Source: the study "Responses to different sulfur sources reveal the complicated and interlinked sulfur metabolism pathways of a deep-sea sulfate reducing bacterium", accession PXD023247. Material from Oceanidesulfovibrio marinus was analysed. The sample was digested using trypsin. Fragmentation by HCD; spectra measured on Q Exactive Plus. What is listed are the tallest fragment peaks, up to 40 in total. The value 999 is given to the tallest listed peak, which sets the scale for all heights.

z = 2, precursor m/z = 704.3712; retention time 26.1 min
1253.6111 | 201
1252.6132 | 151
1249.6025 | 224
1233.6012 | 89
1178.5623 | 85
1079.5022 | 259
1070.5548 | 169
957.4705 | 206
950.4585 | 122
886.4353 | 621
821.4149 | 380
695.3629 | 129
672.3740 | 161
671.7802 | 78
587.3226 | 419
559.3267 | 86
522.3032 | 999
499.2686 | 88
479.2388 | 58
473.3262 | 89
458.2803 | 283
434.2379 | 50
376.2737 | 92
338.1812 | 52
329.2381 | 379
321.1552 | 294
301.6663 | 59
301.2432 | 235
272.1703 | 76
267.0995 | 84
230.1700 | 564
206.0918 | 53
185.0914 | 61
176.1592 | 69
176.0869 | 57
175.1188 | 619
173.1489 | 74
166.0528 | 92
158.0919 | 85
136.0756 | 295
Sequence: (tmt)-VEEPSDALYR, 99%
Molecular formula: C59[13C]4H99N14[15N]O21 | Error: +2.4 ppm | Bond coverage: 7 of 9 | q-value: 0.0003 | Neutral mass: 1406.728 Da
Marked peaks: 136.0756 = Imm-Y; 158.0919 = y1-NH3; 175.1188 = y1; 185.0914 = int(PS); 230.1700 = whole tag; 301.2432 = a1; 321.1552 = y2-NH3; 329.2381 = b1; 338.1812 = y2; 434.2379 = y3-NH3; 458.2803 = b2; 522.3032 = y4; 559.3267 = a3; 587.3226 = b3; 695.3629 = parent-H2O++; 821.4149 = y7; 886.4353 = b6; 950.4585 = y8; 957.4705 = b7; 1070.5548 = b8; 1079.5022 = y9